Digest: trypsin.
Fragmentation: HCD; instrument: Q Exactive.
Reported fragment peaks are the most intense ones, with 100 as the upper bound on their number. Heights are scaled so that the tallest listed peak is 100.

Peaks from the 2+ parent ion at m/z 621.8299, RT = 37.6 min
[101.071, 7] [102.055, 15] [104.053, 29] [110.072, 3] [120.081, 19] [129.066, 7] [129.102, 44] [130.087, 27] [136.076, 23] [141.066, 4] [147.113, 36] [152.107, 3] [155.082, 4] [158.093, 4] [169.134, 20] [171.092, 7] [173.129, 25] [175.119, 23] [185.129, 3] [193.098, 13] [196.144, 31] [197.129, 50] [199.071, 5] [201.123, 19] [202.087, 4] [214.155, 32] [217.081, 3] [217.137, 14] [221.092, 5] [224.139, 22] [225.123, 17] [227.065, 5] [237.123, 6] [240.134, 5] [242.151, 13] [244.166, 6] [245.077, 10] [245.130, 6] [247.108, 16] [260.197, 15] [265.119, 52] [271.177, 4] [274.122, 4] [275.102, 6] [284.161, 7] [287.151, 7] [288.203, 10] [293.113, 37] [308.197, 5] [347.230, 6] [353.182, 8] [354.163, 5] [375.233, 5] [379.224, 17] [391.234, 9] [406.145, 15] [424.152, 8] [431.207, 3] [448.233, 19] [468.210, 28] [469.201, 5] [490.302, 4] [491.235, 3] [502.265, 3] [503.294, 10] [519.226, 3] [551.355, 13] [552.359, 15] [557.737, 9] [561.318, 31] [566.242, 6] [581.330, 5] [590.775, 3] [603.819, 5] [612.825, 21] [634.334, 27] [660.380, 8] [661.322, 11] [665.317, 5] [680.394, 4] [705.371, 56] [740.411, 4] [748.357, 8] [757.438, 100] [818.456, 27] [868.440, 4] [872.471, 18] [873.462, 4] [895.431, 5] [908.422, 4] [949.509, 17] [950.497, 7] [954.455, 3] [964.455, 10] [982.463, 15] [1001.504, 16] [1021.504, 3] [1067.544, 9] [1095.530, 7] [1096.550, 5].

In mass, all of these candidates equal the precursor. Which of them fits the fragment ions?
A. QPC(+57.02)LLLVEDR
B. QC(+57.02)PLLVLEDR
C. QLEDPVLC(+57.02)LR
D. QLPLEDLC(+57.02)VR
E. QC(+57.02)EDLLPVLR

C
Number of matched b and y ions: 1 for A, 1 for B, 10 for C, 4 for D and 2 for E.

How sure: 99%
Fragment matches:
m/z 101.071: a1
m/z 102.055: immonium E
m/z 158.093: y1-NH3
m/z 175.119: y1
m/z 214.155: a2
m/z 224.139: b2-H2O
m/z 225.123: b2-NH3
m/z 242.151: b2
m/z 271.177: y2-NH3
m/z 288.203: y2
m/z 353.182: b3-H2O
m/z 354.163: b3-NH3
m/z 379.224: y6^2+
m/z 431.207: y3-NH3
m/z 448.233: y3
m/z 468.210: b4-H2O
m/z 561.318: y4
m/z 566.242: b5-NH3
m/z 612.825: p-H2O^2+
m/z 660.380: y5
m/z 665.317: b6-NH3
m/z 740.411: y6-NH3
m/z 757.438: y6
m/z 872.471: y7
m/z 1001.504: y8